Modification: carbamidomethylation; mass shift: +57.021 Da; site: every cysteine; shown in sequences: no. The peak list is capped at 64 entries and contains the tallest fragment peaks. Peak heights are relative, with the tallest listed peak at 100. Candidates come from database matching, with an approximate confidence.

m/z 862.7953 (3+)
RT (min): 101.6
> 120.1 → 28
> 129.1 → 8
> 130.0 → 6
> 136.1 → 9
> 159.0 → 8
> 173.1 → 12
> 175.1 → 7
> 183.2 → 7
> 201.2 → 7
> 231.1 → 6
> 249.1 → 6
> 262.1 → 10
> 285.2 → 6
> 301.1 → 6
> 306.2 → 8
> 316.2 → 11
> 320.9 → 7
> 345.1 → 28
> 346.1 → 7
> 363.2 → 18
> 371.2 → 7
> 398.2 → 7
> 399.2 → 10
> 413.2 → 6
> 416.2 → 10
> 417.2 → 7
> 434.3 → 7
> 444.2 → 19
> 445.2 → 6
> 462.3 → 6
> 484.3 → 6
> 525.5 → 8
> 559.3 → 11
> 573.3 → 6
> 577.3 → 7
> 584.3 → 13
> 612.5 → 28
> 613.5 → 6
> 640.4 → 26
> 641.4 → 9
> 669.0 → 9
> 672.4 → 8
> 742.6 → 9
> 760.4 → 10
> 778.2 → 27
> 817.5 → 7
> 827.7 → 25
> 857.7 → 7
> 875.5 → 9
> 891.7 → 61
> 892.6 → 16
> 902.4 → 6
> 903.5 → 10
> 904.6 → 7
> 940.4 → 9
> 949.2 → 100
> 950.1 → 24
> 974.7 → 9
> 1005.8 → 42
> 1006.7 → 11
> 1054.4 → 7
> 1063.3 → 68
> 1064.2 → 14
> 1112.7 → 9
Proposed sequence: GGFTVDLN[Deamidated]GAVAFLPGSQVDIRPVR, probability 0.90
Calculated monoisotopic mass: 2585.3602 Da; Bond coverage: 14 of 24; Protein match: 30S ribosomal protein S1 (rpsA, A0A147J5T8); Residues: 125-149; Precursor neutral mass: 2585.364 Da; Order taken from the database: G1-F3, G9-A10, P15-D20, I21-R22, P23-V24
Fragment ions: y1 = 175.1, y3 = 371.2, y5 = 640.4, y5^2+ = 320.9, y11^2+ = 612.5, y12^2+ = 669.0, y13^2+ = 742.6, y14^2+ = 778.2, y15^2+ = 827.7, y17^2+ = 891.7, y18^2+ = 949.2, y19^2+ = 1005.8, y20^2+ = 1063.3, y21^2+ = 1112.7, b3 = 262.1, b4 = 363.2, b5 = 462.3, b6 = 577.3, b4-H2O = 345.1, b5-H2O = 444.2, b6-H2O = 559.3, b7-H2O = 672.4, imm F = 120.1, b5-H2O isotope = 445.2, y5 isotope = 641.4

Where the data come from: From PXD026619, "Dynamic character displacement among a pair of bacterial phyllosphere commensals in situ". The study's record names Rhizobium sp. Leaf68 and Sphingomonas sp. Leaf257. Cleaved with trypsin. Fragment spectra were generated by HCD and measured on Orbitrap Fusion. MS2 resolution: low (0.5 m/z tolerance).